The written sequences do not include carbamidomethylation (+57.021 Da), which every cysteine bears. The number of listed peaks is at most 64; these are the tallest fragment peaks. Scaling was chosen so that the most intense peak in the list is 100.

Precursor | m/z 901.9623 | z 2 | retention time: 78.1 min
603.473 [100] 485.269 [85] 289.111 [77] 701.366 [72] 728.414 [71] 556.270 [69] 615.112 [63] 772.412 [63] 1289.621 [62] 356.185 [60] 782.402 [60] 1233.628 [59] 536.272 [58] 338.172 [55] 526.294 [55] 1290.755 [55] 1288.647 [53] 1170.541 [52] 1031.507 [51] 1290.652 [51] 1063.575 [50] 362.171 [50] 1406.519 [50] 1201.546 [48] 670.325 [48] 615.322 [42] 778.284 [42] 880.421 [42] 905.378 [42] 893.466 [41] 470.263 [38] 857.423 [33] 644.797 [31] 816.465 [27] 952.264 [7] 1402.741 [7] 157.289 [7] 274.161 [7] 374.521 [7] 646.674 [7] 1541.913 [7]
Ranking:
* SSNILGSLESSLSHLMK [0.75]
* other [0.25]
Identified fragments: 289.111: b3, 615.322: y5, 701.366: y13++, 772.412: b8, 1031.507: y9, 1288.647: y12

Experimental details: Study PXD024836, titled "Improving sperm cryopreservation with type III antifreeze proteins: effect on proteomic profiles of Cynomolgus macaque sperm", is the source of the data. Conditions of this sample: organism: Macaca fascicularis; material: sperm. The digestion used trypsin. MS instrument: timsTOF Pro.